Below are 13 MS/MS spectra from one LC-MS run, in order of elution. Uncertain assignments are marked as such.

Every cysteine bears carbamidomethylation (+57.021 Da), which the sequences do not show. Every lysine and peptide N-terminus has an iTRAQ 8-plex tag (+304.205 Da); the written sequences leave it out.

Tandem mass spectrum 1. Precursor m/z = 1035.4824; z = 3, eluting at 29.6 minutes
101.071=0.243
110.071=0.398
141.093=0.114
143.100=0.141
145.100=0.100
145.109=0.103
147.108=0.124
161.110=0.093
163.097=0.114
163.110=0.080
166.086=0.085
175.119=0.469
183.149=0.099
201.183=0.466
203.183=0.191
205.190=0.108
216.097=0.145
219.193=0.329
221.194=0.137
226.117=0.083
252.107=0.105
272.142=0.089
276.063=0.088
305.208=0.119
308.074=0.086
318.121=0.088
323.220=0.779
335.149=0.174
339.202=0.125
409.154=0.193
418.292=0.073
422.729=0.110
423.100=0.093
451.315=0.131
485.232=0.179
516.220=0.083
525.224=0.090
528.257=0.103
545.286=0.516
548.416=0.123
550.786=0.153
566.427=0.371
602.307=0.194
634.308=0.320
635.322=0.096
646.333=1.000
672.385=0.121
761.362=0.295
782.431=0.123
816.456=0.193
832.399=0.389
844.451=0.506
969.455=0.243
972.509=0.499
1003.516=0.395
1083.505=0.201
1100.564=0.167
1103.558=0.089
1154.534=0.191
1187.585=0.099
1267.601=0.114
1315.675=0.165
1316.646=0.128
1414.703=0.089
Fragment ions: 175.119: y1 +R; 335.149: y2 +C; 545.286: y4 +PI; 646.333: y5 +T; 761.362: y6 +D; 832.399: y7 +A; 969.455: y8 +H; 485.232: y8++; 1083.505: y9 +N; 1154.534: y10 +A; 634.308: y11++ +L; 318.121: y2-NH3; 528.257: y4-NH3; 844.451: b5-NH3; 972.509: b6-NH3; 1100.564: b7-NH3; 216.097: int(QS); 252.107: int(NH); 276.063: int(CD); 339.202: int(PLQ); 101.071: imm(Q); 110.071: imm(H)
Proposed peptide: QMSPLQQSQVMCDLANHADTPICR 0.90

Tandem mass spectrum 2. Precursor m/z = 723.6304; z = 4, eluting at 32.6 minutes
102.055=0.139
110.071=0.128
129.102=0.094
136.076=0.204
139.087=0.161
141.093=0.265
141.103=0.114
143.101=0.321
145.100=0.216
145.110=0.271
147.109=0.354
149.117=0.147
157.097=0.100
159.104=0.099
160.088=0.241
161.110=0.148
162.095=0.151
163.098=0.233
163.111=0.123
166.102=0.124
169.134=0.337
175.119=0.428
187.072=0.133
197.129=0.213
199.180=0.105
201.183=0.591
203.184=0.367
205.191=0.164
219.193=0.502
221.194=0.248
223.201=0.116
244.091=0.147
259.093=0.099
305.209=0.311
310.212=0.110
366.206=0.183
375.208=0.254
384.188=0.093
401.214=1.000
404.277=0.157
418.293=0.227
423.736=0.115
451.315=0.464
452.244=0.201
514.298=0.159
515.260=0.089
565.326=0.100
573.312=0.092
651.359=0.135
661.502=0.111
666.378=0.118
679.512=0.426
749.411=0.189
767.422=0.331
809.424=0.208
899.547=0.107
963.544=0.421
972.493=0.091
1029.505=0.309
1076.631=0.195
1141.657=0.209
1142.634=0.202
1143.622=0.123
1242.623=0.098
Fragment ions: 175.119: y1 +R; 401.214: y3 +PE; 514.298: y4 +I; 651.359: y5 +H; 809.424: y7 +GT; 972.493: y8 +Y; 1029.505: y9 +G; 515.260: y9++; 1242.623: y12 +GGV; 452.244: b1 +M(+15.99); 565.326: b2 +L; 666.378: b3 +T; 767.422: b4 +T; 963.544: b6 +PV; 1076.631: b7 +L; 384.188: y3-NH3; 749.411: b4-H2O; 899.547: b6-CH4SO; 244.091: int(GGE); 310.212: int(PVL); 102.055: imm(E); 110.071: imm(H); 136.076: imm(Y)
Proposed peptide: M(+15.99)LTTPVLIGGEESGGVGYGTHIPER as its M+1 isotope 0.99

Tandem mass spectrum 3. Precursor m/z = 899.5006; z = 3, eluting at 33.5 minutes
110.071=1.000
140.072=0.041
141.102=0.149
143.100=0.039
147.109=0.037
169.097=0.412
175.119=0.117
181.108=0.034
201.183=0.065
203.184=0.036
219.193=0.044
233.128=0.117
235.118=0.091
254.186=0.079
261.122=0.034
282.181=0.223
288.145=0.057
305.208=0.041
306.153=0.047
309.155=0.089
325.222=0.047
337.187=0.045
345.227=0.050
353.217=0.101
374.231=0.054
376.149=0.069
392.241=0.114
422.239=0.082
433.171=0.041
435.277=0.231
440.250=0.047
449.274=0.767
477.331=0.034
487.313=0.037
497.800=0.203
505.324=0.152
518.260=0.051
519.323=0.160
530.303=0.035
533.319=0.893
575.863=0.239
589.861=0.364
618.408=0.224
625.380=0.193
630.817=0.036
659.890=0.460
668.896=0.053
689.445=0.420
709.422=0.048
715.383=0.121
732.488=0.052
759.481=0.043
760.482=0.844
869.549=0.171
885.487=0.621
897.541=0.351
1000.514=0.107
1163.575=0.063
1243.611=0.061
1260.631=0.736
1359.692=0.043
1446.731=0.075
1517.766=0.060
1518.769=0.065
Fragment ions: 175.119: y1 +R; 530.303: y4 +QQV; 715.383: y6 +GQ; 885.487: y8 +GL; 1000.514: y9 +N(+0.98); 1163.575: y10 +Y; 1260.631: y11 +P; 630.817: y11++; 1359.692: y12 +V; 1446.731: y13 +S; 1517.766: y14 +A; 392.241: b1 +S; 505.324: b2 +L; 618.408: b3 +L; 689.445: b4 +A; 760.482: b5 +A; 897.541: b6 +H; 449.274: b6++; 497.800: b7++ +P; 533.319: b8++ +A; 589.861: b9++ +I; 625.380: b10++ +A; 668.896: b11++ +S; 1243.611: y11-NH3; 487.313: b2-H2O; 659.890: b11-H2O++; 709.422: b12-H2O++; 477.331: a2; 732.488: a5; 869.549: a6; 141.102: int(PA-CO); 169.097: int(PA); 233.128: int(PY-CO); 235.118: int(HP); 261.122: int(PY); 282.181: int(PAI); 306.153: int(AHP); 353.217: int(PAIA); 376.149: int(PYN(+0.98)); 433.171: int(PYN(+0.98)G); 440.250: int(PAIAS); 110.071: imm(H); 305.208: cleaved tag; 1518.769: y14 isotope
Proposed peptide: SLLAAHPAIASVPYN(+0.98)GLGQQQVR as its M+1 isotope 0.90

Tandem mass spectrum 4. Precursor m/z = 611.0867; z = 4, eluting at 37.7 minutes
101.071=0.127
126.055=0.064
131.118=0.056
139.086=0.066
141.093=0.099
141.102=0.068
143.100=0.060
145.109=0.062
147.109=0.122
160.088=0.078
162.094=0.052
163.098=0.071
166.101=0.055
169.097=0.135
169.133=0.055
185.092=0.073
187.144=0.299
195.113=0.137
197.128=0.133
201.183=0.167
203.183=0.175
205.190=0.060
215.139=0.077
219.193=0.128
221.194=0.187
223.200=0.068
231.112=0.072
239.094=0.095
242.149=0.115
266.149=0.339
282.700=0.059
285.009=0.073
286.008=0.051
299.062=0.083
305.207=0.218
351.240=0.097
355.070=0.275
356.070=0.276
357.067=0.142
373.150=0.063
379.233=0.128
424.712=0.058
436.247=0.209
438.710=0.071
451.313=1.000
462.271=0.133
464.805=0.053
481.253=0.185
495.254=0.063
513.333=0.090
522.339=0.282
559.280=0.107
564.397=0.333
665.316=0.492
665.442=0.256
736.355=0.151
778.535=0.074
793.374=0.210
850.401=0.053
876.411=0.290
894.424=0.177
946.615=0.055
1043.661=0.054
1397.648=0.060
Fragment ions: 451.313: y1 +K; 564.397: y2 +I; 282.700: y2++; 665.442: y3 +T; 778.535: y4 +L; 946.615: y6 +PA; 1043.661: y7 +P; 522.339: y7++; 436.247: b1 +M; 665.316: b4 +GGD; 736.355: b5 +A; 793.374: b6 +G; 894.424: b7 +T; 1397.648: b11; 464.805: y6-H2O++; 513.333: y7-H2O++; 876.411: b7-H2O; 141.102: int(PA-CO); 169.097: int(PA); 195.113: int(PP); 242.149: int(LQ); 266.149: int(PPA); 379.233: int(PPAL); 101.071: imm(Q); 305.207: cleaved tag
Proposed peptide: MGGDAGTLQFDPPALTIK as its M+1 isotope 0.95

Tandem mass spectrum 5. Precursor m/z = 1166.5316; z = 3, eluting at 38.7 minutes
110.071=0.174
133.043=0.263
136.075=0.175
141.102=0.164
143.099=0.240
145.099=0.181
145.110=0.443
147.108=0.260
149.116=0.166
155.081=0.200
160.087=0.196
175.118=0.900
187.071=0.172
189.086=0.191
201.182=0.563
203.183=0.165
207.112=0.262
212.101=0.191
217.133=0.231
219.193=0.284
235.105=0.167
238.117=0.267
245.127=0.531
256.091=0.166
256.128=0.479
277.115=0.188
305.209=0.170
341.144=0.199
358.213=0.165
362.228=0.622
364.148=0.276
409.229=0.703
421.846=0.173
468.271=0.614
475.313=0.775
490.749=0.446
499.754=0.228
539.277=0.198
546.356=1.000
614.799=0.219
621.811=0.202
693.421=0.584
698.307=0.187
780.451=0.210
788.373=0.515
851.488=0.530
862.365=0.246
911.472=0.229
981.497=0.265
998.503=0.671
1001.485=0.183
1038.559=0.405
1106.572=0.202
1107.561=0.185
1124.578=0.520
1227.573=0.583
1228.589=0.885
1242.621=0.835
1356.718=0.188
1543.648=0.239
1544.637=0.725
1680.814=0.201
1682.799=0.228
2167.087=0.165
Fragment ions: 175.118: y1 +R; 409.229: y3 +PH; 698.307: y5 +CE; 1543.648: y12; 362.228: b1 +G; 475.313: b2 +L; 546.356: b3 +A; 693.421: b4 +F; 780.451: b5 +S; 851.488: b6 +A; 1124.578: b9 +GES; 341.144: y5-NH3++; 1106.572: b9-H2O; 238.117: int(PGT-H2O); 256.128: int(PGT); 364.148: int(ESF); 110.071: imm(H); 133.043: imm(C(cam)); 136.075: imm(Y); 305.209: cleaved tag
Proposed peptide: GLAFSAGESFESTFSEPGTYTYYCEPHR as its M+3 isotope 0.90

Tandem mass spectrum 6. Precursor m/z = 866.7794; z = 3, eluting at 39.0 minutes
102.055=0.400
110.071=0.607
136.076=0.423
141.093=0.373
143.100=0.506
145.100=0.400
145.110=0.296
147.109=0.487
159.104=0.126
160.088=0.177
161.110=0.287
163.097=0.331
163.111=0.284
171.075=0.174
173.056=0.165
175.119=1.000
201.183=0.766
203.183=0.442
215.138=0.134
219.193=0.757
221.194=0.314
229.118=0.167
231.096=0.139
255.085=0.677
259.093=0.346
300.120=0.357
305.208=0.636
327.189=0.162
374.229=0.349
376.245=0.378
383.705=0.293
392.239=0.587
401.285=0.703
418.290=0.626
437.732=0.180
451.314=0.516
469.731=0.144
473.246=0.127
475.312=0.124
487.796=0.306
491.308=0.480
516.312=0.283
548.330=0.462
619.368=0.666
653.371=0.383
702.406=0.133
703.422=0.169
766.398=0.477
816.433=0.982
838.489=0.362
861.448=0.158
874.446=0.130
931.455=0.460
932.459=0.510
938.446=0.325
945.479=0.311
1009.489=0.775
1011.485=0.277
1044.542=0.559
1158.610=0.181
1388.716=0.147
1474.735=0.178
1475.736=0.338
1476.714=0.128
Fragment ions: 175.119: y1 +R; 401.285: y3 +LL; 516.312: y4 +D; 653.371: y5 +H; 327.189: y5++; 816.433: y6 +Y; 931.455: y7 +D; 1044.542: y8 +L; 1474.735: y12; 392.239: b1 +S; 491.308: b2 +V; 548.330: b3 +G; 619.368: b4 +A; 766.398: b5 +M(+15.99); 938.446: b7 +N(+0.98)G; 1009.489: b8 +A; 702.406: b5-CH4SO; 102.055: imm(E); 110.071: imm(H); 136.076: imm(Y); 305.208: cleaved tag; 932.459: y7 isotope; 1475.736: y12 isotope
Proposed peptide: SVGAM(+15.99)N(+0.98)GAISTEILDYHDLLR as its M+2 isotope 0.90

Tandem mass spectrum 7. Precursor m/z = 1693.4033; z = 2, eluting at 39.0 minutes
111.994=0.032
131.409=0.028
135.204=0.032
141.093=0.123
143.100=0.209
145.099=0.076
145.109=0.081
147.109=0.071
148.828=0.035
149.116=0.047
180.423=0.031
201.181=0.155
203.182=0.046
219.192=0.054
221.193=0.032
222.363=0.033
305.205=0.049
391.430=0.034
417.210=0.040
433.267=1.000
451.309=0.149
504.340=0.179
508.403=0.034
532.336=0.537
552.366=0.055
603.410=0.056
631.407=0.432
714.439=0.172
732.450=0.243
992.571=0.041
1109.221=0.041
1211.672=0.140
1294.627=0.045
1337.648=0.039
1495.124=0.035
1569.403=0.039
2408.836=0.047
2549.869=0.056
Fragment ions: 451.309: y1 +K; 552.366: y2 +T; 1211.672: y9; 433.267: b1 +Q; 532.336: b2 +V; 631.407: b3 +V; 732.450: b4 +T; 992.571: b6 +PY; 1337.648: b9 +N(+0.98)DD; 714.439: b4-H2O; 504.340: a2; 603.410: a3
Proposed peptide: QVVTPYN(+0.98)DDPFIGHLATPISASGFTK as its M+1 isotope 0.60; else QVVTPYNDDPFIGHLATPISASGFTK as its M+2 isotope 0.30

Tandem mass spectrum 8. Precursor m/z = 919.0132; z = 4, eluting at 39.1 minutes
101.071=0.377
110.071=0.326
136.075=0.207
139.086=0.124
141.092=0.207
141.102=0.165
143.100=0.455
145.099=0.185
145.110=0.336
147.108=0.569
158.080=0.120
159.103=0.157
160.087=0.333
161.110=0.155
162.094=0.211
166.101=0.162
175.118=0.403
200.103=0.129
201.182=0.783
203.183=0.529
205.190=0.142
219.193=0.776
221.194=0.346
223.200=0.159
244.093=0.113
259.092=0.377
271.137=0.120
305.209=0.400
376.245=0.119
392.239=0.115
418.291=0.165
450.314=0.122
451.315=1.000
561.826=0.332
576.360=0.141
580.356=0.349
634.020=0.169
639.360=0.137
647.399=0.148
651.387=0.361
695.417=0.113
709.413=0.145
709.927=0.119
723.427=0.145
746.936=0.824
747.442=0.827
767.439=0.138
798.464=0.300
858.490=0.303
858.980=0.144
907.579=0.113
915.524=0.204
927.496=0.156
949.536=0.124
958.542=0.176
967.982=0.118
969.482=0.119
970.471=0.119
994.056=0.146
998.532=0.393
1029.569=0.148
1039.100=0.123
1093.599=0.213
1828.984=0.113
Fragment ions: 451.315: y1 +K; 580.356: y2 +E; 651.387: y3 +A; 798.464: y4 +F; 927.496: y5 +E; 998.532: y6 +A; 392.239: b1 +S; 576.360: b3 +AI; 647.399: b4 +A; 561.826: b8++; 709.413: b11++ +PVV; 1093.599: y7-H2O; 858.490: b15-H2O++; 858.980: b15-NH3++; 915.524: b16-NH3++; 958.542: b17-H2O++; 994.056: b18-H2O++; 1029.569: b19-H2O++; 271.137: int(AAQ); 101.071: imm(Q); 136.075: imm(Y); 305.209: cleaved tag
Proposed peptide: SAIAYGVRPVVGTTGLSAAQLQDLAEFAEK as its M+2 isotope 0.85

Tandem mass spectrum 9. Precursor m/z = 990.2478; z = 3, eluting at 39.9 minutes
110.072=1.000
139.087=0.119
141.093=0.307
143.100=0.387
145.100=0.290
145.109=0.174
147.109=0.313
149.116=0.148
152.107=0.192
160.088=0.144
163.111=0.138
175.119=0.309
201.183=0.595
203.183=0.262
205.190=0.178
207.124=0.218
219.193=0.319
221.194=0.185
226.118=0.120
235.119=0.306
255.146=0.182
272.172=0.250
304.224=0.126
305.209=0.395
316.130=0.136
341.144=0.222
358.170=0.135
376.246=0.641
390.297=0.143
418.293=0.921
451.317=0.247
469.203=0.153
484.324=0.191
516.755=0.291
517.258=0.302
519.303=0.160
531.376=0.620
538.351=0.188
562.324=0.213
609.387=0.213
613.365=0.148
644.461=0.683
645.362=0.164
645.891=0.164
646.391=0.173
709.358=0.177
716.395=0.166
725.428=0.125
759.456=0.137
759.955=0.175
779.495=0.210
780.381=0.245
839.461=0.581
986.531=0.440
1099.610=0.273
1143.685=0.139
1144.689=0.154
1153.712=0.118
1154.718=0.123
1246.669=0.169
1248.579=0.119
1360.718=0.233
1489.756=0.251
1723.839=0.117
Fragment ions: 451.317: y1 +K; 538.351: y2 +S; 609.387: y3 +A; 779.495: y5 +GI; 725.428: y11++; 418.293: b1 +L; 531.376: b2 +I; 644.461: b3 +I; 1153.712: b8; 645.891: b9++ +H; 759.456: b11++ +LN; 390.297: a1; 316.130: int(PM(+15.99)A); 110.072: imm(H); 305.209: cleaved tag; 646.391: b9++ isotope; 759.955: b11++ isotope; 1154.718: b8 isotope
Proposed peptide: LIIPANINHLNLEPM(+15.99)AIGIASK as its M+2 isotope 0.85

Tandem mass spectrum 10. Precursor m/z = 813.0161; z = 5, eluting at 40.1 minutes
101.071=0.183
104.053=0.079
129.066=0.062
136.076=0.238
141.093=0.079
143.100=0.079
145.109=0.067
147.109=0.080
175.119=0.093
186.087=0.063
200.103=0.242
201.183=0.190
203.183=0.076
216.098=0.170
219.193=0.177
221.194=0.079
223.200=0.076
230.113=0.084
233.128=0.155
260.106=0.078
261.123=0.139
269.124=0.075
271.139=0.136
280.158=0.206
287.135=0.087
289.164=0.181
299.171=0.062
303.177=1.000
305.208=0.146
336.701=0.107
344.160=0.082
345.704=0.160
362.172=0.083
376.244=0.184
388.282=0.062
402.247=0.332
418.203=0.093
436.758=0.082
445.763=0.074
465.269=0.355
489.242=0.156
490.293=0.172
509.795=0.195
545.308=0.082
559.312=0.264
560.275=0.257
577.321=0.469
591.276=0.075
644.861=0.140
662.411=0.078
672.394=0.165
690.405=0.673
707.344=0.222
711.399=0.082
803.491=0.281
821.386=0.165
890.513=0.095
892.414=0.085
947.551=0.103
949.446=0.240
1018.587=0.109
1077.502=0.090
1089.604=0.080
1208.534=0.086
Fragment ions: 175.119: y1 +R; 303.177: y2 +Q; 418.203: y3 +D; 489.242: y4 +A; 560.275: y5 +A; 707.344: y6 +F; 821.386: y7 +N; 892.414: y8 +A; 949.446: y9 +G; 1077.502: y10 +Q; 1208.534: y11 +M; 376.244: b1 +A; 490.293: b2 +N; 577.321: b3 +S; 690.405: b4 +L; 803.491: b5 +I; 890.513: b6 +S; 947.551: b7 +G; 1018.587: b8 +A; 1089.604: b9 +A; 559.312: b3-H2O; 672.394: b4-H2O; 662.411: a4; 129.066: int(GA); 186.087: int(QG); 200.103: int(AQ); 216.098: int(SGA); 230.113: int(TQ); 233.128: int(YP-CO); 260.106: int(QM); 261.123: int(YP); 271.139: int(AAQ); 287.135: int(SGAA); 299.171: int(QAV); 344.160: int(PYT-H2O); 362.172: int(PYT); 591.276: int(PYTTQ); 101.071: imm(Q); 104.053: imm(M); 136.076: imm(Y)
Proposed peptide: ANSLISGAAQAVYNKYPYTTQMQGANFAADQR as its M+3 isotope 0.60; else ANSLISGAAQAVYN(+0.98)KYPYTTQMQGANFAADQR as its M+2 isotope 0.30; else ANSLISGAAQAVYNKYPYTTQ(+0.98)MQGANFAADQR as its M+2 isotope 0.05

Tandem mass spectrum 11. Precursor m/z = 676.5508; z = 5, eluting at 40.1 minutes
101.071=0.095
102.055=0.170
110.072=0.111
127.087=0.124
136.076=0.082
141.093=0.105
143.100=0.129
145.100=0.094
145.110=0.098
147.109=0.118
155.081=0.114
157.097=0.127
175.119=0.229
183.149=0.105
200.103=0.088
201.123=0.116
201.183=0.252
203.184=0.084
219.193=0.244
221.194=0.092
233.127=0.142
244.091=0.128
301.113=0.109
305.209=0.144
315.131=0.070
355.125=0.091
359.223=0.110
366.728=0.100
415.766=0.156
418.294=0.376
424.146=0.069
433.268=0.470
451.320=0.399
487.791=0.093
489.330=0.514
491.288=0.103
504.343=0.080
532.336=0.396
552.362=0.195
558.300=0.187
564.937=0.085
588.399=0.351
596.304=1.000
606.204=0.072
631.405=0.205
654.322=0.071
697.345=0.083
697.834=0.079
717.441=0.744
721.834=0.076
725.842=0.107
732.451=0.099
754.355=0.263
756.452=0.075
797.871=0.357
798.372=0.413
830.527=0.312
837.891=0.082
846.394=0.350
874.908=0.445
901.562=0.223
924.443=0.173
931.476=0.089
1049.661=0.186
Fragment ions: 175.119: y1 +R; 558.300: y5; 596.304: y10++; 725.842: y13++ +GSD; 754.355: y14++ +G; 797.871: y15++ +S; 846.394: y16++ +P; 874.908: y17++ +G; 924.443: y18++ +V; 418.294: b1 +L; 489.330: b2 +A; 588.399: b3 +V; 717.441: b4 +E; 830.527: b5 +L; 901.562: b6 +A; 931.476: y8-NH3; 837.891: y16-NH3++; 127.087: int(GP-CO); 155.081: int(GP); 157.097: int(VG); 200.103: int(AQ); 244.091: int(QN(+0.98)); 301.113: int(QN(+0.98)G); 315.131: int(AQN(+0.98)); 101.071: imm(Q); 102.055: imm(E); 136.076: imm(Y); 305.209: cleaved tag; 798.372: y15++ isotope
Proposed peptide: LAVELAQN(+0.98)GASAVVGPSGGSDGWAYRPSAQR as its M+2 isotope 0.65; else LAVELAQNGASAVVGPSGGSDGWAYRPSAQR as its M+3 isotope 0.20

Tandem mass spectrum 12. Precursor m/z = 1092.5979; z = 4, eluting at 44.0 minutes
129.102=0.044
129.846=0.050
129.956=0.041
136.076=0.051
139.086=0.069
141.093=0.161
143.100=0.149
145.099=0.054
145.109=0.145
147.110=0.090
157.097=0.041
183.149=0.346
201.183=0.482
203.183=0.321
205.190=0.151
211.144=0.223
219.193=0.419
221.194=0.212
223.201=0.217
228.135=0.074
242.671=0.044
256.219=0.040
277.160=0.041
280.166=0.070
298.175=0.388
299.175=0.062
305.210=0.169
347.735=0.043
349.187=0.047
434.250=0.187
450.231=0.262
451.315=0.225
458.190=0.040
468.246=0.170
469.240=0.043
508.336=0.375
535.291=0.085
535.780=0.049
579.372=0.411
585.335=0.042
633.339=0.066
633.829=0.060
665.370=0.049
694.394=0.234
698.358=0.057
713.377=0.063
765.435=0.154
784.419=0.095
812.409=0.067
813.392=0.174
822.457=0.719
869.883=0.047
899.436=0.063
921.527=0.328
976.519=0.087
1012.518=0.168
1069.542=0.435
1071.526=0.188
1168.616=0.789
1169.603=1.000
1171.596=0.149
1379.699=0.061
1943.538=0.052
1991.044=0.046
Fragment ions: 451.315: y1 +K; 508.336: y2 +G; 579.372: y3 +A; 694.394: y4 +D; 765.435: y5 +A; 822.457: y6 +G; 921.527: y7 +V; 434.250: b1 +E; 698.358: b3 +TY; 812.409: b4 +N; 899.436: b5 +S; 1012.518: b6 +L; 1069.542: b7 +G; 1168.616: b8 +V; 228.135: int(VGA); 280.166: int(PIS-H2O); 298.175: int(PIS); 136.076: imm(Y); 305.210: cleaved tag
Proposed peptide: ETYNSLGVPISSTVQAIQAM(+15.99)KEVTASLVGADAGK as its M+3 isotope 0.80

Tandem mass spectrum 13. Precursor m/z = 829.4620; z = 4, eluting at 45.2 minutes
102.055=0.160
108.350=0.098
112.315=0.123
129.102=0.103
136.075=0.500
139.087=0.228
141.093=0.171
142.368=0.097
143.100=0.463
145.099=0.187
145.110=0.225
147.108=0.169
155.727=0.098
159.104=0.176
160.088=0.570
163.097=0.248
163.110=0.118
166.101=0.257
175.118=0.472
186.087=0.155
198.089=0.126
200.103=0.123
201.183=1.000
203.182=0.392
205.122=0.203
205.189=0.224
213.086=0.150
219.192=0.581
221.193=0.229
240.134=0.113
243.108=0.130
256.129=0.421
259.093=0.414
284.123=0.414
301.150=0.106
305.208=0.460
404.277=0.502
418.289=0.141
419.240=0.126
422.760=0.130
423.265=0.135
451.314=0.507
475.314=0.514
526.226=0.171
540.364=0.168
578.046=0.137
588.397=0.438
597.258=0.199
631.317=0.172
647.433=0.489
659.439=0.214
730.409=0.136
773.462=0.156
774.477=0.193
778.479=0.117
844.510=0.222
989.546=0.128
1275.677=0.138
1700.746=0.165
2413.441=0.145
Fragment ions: 175.118: y1 +R; 419.240: y3 +MI; 631.317: y5 +PD; 404.277: b1 +V; 475.314: b2 +A; 588.397: b3 +L; 659.439: b4 +A; 844.510: b6 +NA; 256.129: int(PGT); 136.075: imm(Y); 305.208: cleaved tag
Proposed peptide: VALANAPGTGVADDKVIYAFVPDMIR as its M+3 isotope 0.90

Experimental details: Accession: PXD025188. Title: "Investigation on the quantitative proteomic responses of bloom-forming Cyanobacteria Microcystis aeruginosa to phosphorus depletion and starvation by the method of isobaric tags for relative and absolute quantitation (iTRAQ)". Organism of origin: Microcystis aeruginosa. Cells ground in liquid nitrogen, TCA/acetone precipitation, SDT lysis, FASP trypsin digestion, 8-plex iTRAQ labelling, pooled, SCX fractionation into 15 fractions, C18 nanoLC-MS/MS (60 min) on Q Exactive, positive mode, top-10 HCD. Sample conditions: strain: FACHB-905; material: cells; medium: BG-11 with varied phosphorus; time: 7 days; mixed conditions: phosphorus 5.4 mg/L (2 replicates), 0.054 mg/L (3 replicates), 0 mg/L (3 replicates); fraction: SCX fraction 8. Protease used: trypsin. Data were collected with HCD fragmentation on Q Exactive HF.